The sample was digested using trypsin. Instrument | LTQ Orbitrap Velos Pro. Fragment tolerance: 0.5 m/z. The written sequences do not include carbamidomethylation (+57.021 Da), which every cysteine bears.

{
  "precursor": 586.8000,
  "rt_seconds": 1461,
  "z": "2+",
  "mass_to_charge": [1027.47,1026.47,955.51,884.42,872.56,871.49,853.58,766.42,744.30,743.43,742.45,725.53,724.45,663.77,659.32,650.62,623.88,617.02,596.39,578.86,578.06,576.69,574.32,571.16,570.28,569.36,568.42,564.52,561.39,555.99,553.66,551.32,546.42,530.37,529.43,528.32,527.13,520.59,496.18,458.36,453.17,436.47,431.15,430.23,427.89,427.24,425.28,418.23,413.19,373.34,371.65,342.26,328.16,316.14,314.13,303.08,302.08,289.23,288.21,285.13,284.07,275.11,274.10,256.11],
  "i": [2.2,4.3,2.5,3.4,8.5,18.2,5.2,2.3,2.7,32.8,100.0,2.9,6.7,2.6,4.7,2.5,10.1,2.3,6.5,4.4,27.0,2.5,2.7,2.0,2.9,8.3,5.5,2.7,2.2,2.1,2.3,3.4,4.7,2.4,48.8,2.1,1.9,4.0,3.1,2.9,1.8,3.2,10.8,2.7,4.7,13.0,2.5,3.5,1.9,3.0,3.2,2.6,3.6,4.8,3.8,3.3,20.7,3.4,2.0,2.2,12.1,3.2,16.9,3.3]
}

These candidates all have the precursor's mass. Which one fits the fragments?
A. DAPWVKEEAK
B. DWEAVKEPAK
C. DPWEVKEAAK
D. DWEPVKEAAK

DWEPVKEAAK, listed as D. Matched b and y ion counts: 6 for A, 9 for B, 9 for C and 15 for D.

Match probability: 0.99
Matched peaks: y7 742.45 | y9^2+ 529.43 | y7 iso1 743.43 | parent-H2O^2+ 578.06 | b2 302.08 | y8 871.49 | a2 274.10 | y8-H2O^2+ 427.24 | b2-H2O 284.07 | b3 431.15 | y8 iso1 872.56 | y7-H2O 724.45 | y8-H2O 853.58 | y5 546.42 | b9 1026.47 | y4 418.23 | y3 289.23 | b7 884.42 | y7-H2O iso1 725.53 | b8 955.51 | b9 iso1 1027.47 | b3-H2O 413.19